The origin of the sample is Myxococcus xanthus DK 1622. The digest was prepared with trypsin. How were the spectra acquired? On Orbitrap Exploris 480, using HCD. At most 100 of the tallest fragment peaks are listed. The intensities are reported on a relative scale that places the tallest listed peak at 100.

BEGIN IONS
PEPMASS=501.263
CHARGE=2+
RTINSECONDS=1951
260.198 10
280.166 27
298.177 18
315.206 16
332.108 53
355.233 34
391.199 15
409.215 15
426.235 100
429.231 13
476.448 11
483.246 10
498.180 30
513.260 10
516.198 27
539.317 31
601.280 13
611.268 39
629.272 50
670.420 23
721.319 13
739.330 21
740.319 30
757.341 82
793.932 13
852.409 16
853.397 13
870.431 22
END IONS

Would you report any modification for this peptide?
No modifications to list.

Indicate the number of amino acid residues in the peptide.
Number of residues: 9.

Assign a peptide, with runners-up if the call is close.
SDEPSLQLL
Chance of being right: 98%

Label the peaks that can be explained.
426.235 internal PSLQ
757.341 b7+
332.108 b3+
629.272 b6+
611.268 b6-H2O+
498.180 b5-H2O+
740.319 b7-NH3+
516.198 b5+
280.166 internal PSL-H2O
670.420 y6+
870.431 b8+
739.330 b7-H2O+
298.177 internal PSL
852.409 b8-H2O+
853.397 b8-NH3+

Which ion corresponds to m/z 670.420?
Peak m/z 670.420 -> y6+: the last 6 residues (PSLQLL), charge 1+.